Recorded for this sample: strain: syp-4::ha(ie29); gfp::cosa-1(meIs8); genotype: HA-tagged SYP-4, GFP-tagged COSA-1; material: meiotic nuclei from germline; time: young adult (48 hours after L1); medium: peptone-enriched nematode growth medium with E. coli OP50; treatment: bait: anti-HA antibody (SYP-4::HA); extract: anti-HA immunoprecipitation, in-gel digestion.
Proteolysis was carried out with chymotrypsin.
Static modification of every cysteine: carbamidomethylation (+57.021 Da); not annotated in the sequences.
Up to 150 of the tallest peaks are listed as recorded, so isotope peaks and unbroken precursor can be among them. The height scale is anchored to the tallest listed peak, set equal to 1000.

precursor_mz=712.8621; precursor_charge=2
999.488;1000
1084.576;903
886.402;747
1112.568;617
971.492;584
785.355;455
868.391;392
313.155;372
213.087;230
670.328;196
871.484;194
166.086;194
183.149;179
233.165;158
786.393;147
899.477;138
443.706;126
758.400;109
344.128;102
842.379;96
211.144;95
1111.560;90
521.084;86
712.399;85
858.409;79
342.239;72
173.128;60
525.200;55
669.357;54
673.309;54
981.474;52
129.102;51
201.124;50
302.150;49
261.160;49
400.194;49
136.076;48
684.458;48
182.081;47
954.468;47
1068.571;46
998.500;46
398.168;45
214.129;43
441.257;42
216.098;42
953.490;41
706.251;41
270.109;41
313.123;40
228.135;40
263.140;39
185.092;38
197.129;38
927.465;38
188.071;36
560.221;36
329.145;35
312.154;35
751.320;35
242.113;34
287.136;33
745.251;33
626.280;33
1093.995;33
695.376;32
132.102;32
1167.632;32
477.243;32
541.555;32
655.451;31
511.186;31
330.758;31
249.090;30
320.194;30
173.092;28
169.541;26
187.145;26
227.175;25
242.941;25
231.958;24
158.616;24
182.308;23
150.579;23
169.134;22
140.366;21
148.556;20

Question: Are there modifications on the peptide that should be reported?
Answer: No, none.

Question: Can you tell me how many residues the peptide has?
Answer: It has 12 residues.

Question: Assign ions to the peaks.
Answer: 166.086 = y1 | 313.155 = y2 | 214.129 = b2 | 441.257 = b4 | 670.328 = b6 | 785.355 = b7 | 886.402 = b8 | 443.706 = b8^2 | 999.488 = b9 | 1112.568 = b10 | 868.391 = b8-18 | 981.474 = b9-18 | 858.409 = a8 | 971.492 = a9 | 1084.576 = a10 | 227.175 = internal II | 228.135 = internal VQ | 233.165 = internal IF-28 | 261.160 = internal IF

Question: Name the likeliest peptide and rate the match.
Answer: GRVQNDDTIIFF
Match confidence: very strong, 99%

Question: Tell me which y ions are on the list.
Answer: y1 and y2.